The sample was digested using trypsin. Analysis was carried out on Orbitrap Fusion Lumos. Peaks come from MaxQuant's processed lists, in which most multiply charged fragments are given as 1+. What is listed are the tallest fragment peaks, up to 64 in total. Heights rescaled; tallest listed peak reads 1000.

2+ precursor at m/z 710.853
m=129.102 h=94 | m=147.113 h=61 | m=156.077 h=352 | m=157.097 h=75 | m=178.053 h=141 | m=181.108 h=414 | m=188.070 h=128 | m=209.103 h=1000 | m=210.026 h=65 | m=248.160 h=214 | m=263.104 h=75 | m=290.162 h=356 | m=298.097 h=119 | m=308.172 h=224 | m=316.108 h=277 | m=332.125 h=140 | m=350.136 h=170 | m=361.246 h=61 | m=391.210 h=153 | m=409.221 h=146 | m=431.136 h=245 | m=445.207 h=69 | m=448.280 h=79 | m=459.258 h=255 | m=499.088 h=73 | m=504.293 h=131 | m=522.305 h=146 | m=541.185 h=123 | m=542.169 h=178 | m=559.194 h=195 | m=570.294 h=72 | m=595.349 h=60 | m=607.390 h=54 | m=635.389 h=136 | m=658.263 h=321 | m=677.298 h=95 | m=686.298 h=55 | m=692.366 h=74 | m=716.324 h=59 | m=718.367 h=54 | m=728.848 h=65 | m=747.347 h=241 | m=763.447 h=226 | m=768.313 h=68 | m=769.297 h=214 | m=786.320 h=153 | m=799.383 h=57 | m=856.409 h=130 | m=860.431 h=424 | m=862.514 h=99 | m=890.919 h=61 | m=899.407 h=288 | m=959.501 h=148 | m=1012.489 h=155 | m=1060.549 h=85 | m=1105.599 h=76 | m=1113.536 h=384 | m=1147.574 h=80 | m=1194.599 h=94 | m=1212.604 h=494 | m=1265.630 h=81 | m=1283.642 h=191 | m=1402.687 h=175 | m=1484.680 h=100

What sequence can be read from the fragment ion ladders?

The precursor sits at m/z 710.853 with charge 2+, so the neutral mass is 1419.691 Da.

y-ion series, C-terminus onward, starting at 19.018 (water plus a proton):
y1 156.077: +137.059 = H
y2 316.108: +160.031 = C(+57.02)
y3 431.136: +115.028 = D
y4 559.194: +128.058 = Q
y5 658.263: +99.069 = V
y6 786.320: +128.057 = Q
y7 899.407: +113.087 = L/I
y8 1012.489: +113.082 = L/I
y9 1113.536: +101.047 = T
y10 1212.604: +99.068 = V
y11 1283.642: +71.038 = A
Spacing between the final y ion and MH+: 137.06 = H

b ladder from the N-terminus, baseline proton = 1.007:
b2 209.103: +208.096 = possibly A + H (order not shown)
b3 308.172: +99.069 = V
b4 409.221: +101.049 = T
b5 522.305: +113.084 = L/I
b6 635.389: +113.084 = L/I
b7 763.447: +128.058 = Q
b8 862.514: +99.067 = V
b10 1105.599: +243.085 = possibly D + Q, or E + N, or G + W (order not shown)
b11 1265.630: +160.031 = C(+57.02)
Gap from the last b ion to MH+ - H2O: 137.06 = H

HAVTLLQVQDC[+57.0215]H matches; calculated mass 1419.693 Da. The ladders do not distinguish L from I.

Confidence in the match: near certain
Matched peaks: 156.077 is y(1), 316.108 is y(2), 431.136 is y(3), 559.194 is y(4), 658.263 is y(5), 786.320 is y(6), 899.407 is y(7), 1012.489 is y(8), 1113.536 is y(9), 1212.604 is y(10), 1283.642 is y(11), 209.103 is b(2), 308.172 is b(3), 409.221 is b(4), 522.305 is b(5), 635.389 is b(6), 763.447 is b(7), 862.514 is b(8), 1105.599 is b(10), 1265.630 is b(11), 298.097 is y(2)-H2O, 541.185 is y(4)-H2O, 542.169 is y(4)-NH3, 768.313 is y(6)-H2O, 769.297 is y(6)-NH3, 1194.599 is y(10)-H2O, 290.162 is b(3)-H2O, 391.210 is b(4)-H2O, 504.293 is b(5)-H2O, 181.108 is a(2), 607.390 is a(6)